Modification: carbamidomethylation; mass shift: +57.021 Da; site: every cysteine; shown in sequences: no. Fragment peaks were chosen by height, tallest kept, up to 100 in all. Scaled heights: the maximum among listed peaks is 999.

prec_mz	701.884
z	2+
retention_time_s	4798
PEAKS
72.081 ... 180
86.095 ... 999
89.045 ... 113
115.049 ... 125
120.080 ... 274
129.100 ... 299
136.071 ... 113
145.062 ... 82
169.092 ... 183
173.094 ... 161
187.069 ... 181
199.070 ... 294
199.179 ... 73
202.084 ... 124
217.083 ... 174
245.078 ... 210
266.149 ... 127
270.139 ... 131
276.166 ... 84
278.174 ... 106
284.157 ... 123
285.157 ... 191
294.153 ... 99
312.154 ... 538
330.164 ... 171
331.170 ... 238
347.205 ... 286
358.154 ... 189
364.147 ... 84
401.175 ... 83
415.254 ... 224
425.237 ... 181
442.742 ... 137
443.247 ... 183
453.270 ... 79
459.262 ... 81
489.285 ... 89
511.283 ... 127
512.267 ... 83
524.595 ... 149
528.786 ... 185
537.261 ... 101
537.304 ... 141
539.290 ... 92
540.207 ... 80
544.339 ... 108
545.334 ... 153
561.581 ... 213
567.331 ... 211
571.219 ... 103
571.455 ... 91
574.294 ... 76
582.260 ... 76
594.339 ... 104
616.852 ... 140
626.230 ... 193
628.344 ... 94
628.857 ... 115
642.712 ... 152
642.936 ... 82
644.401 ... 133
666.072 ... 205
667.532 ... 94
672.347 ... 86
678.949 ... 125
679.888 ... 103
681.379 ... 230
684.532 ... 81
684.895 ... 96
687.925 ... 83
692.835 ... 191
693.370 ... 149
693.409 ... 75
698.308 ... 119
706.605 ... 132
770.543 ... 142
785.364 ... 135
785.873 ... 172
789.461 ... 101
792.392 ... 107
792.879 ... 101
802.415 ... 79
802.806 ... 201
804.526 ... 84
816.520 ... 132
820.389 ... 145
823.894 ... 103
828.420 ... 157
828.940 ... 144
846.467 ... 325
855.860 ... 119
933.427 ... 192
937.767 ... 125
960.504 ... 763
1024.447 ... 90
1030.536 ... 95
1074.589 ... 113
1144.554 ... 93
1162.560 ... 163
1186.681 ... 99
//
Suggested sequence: ESLINGPFGEVIK, high, 99%
Calculated mass: 1401.7504 Da
Cleavages seen: 6 of 12
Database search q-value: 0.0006
Source protein: sucrose synthase (L484_011124, W9QQ87)
Residues: 62-74
Ion assignments:
  86.095 Imm-L/I
  960.504 y9
  312.154 b3-H2O
  846.467 y8
  129.100 y1-H2O
  199.070 b2-H2O
  120.080 Imm-F
  415.254 a4
  285.157 int ING
  528.786 y10-NH3^2
  443.247 b4
  425.237 b4-H2O
  72.081 Imm-V
  217.083 b2
  330.164 b3
  545.334 y5
  693.370 prec-NH3^2
  537.304 y10^2
  628.857 y12-NH3^2
  789.461 y7
  1186.681 y11
  628.344 y12-H2O^2
  539.290 b5-H2O

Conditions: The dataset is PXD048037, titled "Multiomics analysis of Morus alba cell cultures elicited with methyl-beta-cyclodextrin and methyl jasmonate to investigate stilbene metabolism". Taxonomy: Morus alba. Digestion was done with trypsin. Peptides were fragmented with CID and the spectra were recorded on 6550 iFunnel Q-TOF LC/MS.